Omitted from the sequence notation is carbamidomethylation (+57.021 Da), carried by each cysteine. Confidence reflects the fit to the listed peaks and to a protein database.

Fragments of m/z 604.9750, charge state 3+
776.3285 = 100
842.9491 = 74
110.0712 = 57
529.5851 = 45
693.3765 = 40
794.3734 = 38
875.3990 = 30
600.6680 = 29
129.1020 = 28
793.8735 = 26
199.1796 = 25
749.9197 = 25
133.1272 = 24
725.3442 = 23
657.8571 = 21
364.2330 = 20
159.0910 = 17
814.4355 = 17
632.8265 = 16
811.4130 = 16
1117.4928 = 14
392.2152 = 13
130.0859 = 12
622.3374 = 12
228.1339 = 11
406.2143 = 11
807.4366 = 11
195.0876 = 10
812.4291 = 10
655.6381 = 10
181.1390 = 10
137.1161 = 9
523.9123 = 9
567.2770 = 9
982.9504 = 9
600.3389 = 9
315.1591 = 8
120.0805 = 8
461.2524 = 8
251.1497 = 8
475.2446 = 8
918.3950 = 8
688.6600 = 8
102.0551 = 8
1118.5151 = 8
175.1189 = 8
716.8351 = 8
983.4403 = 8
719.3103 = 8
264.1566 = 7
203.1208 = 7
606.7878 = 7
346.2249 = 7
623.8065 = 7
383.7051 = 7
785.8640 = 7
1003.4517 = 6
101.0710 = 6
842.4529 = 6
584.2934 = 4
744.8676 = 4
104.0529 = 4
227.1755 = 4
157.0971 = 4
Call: ILHGFKNQVGDENWR
Estimated probability: 99%
Not ruled out: none
Modified residues: none; Calculated monoisotopic mass: 1811.9067 Da; Precursor error: -2.0 ppm; Matched intensity: 47%; Backbone bonds with an ion: 10 of 14; From protein: Transportin-1 (TNPO1, Q92973); Position in protein: 864-878; Organism: Homo sapiens; Observed mass: 1811.903 Da; Order not fixed by the main ion series: G4-K6, D11-E12, N13-W14
Fragment matches:
mz,ion
101.0710,immonium Q
102.0551,immonium E
110.0712,immonium H
120.0805,immonium F
159.0910,immonium W
175.1189,y1
199.1796,a2
227.1755,b2
346.2249,b3-H2O
364.2330,b3
461.2524,b8-NH3++
475.2446,y3
529.5851,y13+++
567.2770,y14+++
716.8351,y12-NH3++
719.3103,y5
725.3442,y12++
776.3285,y6
793.8735,y13++
794.3734,y13++ isotope
875.3990,y7
1003.4517,y8
1117.4928,y9

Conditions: The sample is from Homo sapiens. enzyme=trypsin. Fragmentation was carried out by HCD.